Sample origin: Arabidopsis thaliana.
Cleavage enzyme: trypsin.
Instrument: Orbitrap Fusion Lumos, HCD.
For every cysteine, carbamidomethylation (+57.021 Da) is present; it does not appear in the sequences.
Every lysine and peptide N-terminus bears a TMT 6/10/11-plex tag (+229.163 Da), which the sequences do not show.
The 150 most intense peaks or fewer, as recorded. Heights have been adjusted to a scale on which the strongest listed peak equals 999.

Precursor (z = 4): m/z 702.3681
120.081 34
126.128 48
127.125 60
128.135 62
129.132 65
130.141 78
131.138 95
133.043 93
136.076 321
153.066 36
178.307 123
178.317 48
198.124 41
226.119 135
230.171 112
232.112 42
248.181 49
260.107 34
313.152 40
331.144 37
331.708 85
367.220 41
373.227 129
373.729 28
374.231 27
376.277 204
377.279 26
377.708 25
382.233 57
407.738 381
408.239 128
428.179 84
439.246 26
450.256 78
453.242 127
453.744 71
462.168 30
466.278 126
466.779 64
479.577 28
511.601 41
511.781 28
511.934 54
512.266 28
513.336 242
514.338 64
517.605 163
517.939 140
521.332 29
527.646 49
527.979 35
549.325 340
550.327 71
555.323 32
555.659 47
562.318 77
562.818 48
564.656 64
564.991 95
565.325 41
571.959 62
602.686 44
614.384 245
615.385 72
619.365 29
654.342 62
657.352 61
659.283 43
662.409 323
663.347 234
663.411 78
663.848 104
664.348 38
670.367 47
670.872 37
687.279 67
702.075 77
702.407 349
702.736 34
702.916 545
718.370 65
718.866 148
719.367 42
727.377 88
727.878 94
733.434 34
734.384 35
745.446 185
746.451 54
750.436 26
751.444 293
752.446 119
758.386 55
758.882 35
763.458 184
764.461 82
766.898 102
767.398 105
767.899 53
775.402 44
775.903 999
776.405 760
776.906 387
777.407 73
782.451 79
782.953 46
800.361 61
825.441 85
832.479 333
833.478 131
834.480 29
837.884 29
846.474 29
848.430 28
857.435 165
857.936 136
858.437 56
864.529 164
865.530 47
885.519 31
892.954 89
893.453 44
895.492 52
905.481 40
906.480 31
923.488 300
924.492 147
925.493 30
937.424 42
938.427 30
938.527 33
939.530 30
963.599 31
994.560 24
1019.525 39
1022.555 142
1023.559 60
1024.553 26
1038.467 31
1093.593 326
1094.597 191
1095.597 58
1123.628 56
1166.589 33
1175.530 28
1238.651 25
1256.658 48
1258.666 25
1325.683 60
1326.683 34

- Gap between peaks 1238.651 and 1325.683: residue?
  The gap equals 87.032 and corresponds to serine (S), which has a residue mass of 87.032.

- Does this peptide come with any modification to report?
  None.

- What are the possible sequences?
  {"GYVLTCVAYPQSDCVIHTHK": "near certain, 99%"}

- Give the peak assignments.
  775.903: y11^2+, 776.405: y11^2+ 13C, 776.906: y11^2+ 13C2, 549.325: b3, 1093.593: b8, 662.409: b4, 136.076: imm(Y), 923.488: b6, 751.444: y4, 614.384: y3, 513.336: y2, 663.347: y9^2+, 376.277: y1, 1094.597: b8 13C, 745.446: b5-H2O, 763.458: b5, 857.435: y12^2+, 864.529: y5, 517.605: y11^3+, 718.866: y10-NH3^2+, 924.492: b6 13C, 1022.555: b7, 517.939: y11^3+ 13C, 857.936: y12^2+ 13C, 226.119: int PQ, 752.446: y4 13C, 230.171: tag ion, 767.398: y11-H2O^2+ 13C, 663.848: y9^2+ 13C, 766.898: y11-H2O^2+, 131.138: reporter ion, 727.878: y10^2+ 13C, 133.043: imm(C(cam)), 892.954: y13^2+, 727.377: y10^2+, 428.179: int PQSD, 764.461: b5 13C, 450.256: b2, 130.141: reporter ion, 663.411: b4 13C, 562.318: y7^2+, 777.407: y11^2+ 13C3, 615.385: y3 13C, 550.327: b3 13C, 687.279: int PQSDCV, 718.370: y10-H2O^2+, 129.132: reporter ion, 514.338: y2 13C, 654.342: y9-H2O^2+, 571.959: y12^3+, 128.135: reporter ion, 1023.559: b7 13C, 1325.683: y9, 127.125: reporter ion, 1095.597: b8 13C2, 1123.628: y7, 858.437: y12^2+ 13C2, 746.451: b5-H2O 13C, 767.899: y11-H2O^2+ 13C2, 895.492: a6, 1256.658: b9, 126.128: reporter ion, 562.818: y7^2+ 13C, 865.530: y5 13C, 893.453: y13^2+ 13C, 719.367: y10-NH3^2+ 13C, 232.112: int CV-CO, 367.220: y4-H2O^2+, 198.124: int PQ-CO, 905.481: b6-H2O, 313.152: int PQS, 664.348: y9^2+ 13C2, 331.144: int CVA, 1326.683: y9 13C, 733.434: y4-H2O, 260.107: int CV, 906.480: b6-H2O 13C, 963.599: y6, 925.493: b6 13C2, 462.168: int SDCV, 521.332: a3, 848.430: y12-H2O^2+, 377.279: y1 13C, 1238.651: y8, 994.560: a7

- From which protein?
  Ferredoxin-3, chloroplastic (FD3, Q9ZQG8), residues 131 to 150.